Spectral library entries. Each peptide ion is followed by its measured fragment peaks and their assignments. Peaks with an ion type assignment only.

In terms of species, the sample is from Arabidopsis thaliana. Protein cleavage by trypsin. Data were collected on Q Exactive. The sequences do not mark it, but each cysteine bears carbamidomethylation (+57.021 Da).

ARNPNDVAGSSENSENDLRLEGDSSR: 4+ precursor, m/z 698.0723
[
334.66 = 17 <b6++>
349.19 = 11 <y3+>
516.78 = 22 <y9++>
521.23 = 5 <y5+>
631.31 = 12 <y11++>
650.29 = 6 <y6+>
668.31 = 80 <b6+>
695.83 = 15 <y12++>
730.34 = 5 <y13-H2O++>
739.35 = 35 <y13++>
767.38 = 31 <b7+>
796.38 = 48 <y14++>
838.43 = 21 <b8+>
852.39 = 11 <y15-NH3++>
860.90 = 50 <y15++>
895.44 = 11 <b9+>
904.41 = 55 <y16++>
947.93 = 24 <y17++>
967.43 = 27 <y18-H2O++>
976.44 = 100 <y18++>
1002.94 = 19 <y19-H2O++>
1011.95 = 99 <y19++>
]
Chance of being right: 0.99

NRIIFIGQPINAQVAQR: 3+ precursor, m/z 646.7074
[
374.22 = 9 <y3+>
498.79 = 18 <y9++>
601.34 = 16 <y5+>
616.40 = 9 <a5+>
644.39 = 42 <b5+>
672.38 = 23 <y6+>
729.48 = 10 <a6+>
757.48 = 31 <b6+>
769.40 = 4 <y7-NH3+>
786.42 = 93 <y7+>
814.49 = 23 <b7+>
899.51 = 16 <y8+>
914.56 = 33 <a8+>
942.55 = 100 <b8+>
979.53 = 10 <y9-NH3+>
996.56 = 91 <y9+>
]
Chance of being right: 0.99